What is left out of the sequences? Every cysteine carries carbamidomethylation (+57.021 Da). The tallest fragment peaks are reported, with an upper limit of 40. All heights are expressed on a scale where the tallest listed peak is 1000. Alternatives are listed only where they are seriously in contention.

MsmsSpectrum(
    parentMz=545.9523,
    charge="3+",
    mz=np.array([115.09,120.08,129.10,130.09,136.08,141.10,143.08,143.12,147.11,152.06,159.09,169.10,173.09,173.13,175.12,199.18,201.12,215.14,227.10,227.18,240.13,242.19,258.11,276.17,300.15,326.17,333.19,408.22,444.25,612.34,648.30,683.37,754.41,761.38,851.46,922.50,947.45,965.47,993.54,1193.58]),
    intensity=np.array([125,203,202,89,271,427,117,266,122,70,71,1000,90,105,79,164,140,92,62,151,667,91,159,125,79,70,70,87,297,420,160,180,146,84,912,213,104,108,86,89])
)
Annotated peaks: a2 at 141.10, b2 at 169.10, b3 at 240.13, b5 at 408.22
Suggested sequence: APAPAAPAGSRATSPGSGL
How sure: 60%
Alternatives: something else (40%)

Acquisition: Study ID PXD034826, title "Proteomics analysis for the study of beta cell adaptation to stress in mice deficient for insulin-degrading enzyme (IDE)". Species: Mus musculus. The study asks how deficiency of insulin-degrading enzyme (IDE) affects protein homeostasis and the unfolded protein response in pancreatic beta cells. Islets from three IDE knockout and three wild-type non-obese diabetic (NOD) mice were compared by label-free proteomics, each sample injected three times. Sample conditions: strain: NOD; material: pancreatic islets. enzyme=trypsin. Mass spectrometer: timsTOF. Multiply charged fragments may be listed at their singly charged m/z, since the data were charge-deconvoluted.